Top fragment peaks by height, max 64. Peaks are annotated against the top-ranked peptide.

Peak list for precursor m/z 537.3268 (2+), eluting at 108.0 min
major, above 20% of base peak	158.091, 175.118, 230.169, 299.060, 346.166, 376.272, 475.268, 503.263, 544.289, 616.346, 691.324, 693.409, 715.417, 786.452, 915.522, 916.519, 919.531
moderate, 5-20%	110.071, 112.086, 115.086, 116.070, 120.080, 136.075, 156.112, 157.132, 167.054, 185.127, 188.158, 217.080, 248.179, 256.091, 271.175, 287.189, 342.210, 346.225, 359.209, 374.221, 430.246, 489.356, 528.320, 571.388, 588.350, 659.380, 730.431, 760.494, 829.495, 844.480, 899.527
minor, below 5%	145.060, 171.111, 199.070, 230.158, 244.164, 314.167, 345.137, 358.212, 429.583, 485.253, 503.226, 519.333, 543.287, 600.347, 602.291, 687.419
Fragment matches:
ion	m/z
y1 +R	175.118
y5	571.388
b1 +[TMT6plex]-G	287.189
b2 +S	374.221
b3 +E	503.263
b4 +L	616.346
b5 +V	715.417
b6 +A	786.452
b7 +L	899.527
y1-NH3	158.091
y2-NH3	271.175
y3-NH3	342.210
b3-H2O	485.253
a2	346.225
a3	475.268
a4	588.350
a5	687.419
precursor-H2O++	528.320
int(AL-CO)	157.132
int(VA)	171.111
int(AL)	185.127
int(SE-H2O)	199.070
int(SE)	217.080
imm(R-NH3)	112.086
whole tag	230.169
Interpretation: [TMT6plex]-GSELVALR [very high, 99%]
Modifications: a TMT 6/10/11-plex tag on the N-terminus
Chemical formula: C44[13C]4H85N12[15N]O14
Calculated mass: 1072.6443 Da
Intensity explained: 56%

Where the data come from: Organisms in this study: Mus musculus and Rattus norvegicus. Digestion: trypsin. Tandem mass spectra were obtained on Q Exactive HF.